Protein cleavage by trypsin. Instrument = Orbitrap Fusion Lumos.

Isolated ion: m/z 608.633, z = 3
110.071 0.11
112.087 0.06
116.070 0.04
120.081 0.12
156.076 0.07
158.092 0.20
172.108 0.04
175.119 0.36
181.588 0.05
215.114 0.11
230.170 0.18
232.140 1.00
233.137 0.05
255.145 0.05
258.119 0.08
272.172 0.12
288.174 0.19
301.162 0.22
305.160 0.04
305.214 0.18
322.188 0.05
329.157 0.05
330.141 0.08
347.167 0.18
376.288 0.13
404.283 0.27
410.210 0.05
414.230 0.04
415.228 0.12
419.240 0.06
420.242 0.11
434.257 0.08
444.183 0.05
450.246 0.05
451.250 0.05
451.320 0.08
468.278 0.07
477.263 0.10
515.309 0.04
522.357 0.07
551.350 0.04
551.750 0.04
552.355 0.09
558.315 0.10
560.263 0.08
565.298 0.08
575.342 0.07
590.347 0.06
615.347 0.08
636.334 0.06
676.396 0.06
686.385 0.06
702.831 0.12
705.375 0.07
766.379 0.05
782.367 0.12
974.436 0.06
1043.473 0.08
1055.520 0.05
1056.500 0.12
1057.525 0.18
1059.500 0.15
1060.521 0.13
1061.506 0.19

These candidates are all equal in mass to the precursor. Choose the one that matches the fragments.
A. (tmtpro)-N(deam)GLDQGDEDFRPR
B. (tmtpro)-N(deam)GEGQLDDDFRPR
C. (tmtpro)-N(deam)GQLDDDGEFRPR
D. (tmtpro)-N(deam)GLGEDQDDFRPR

A - (tmtpro)-N(deam)GLDQGDEDFRPR. Matching b and y ions: 11 for A, 7 for B, 7 for C and 8 for D.

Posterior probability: 0.98
Identified fragments:
112.087,Imm-R-NH3
120.081,Imm-F
158.092,y1-NH3+
175.119,y1+
255.145,y2-NH3+
272.172,y2+
288.174,y4++
305.214,whole tag
410.210,y6++
420.242,b1+
477.263,b2+
551.750,y9-NH3++
558.315,y4-NH3+
560.263,y9++
575.342,y4+
590.347,b3+
702.831,y12++
705.375,b4+
974.436,y8-NH3+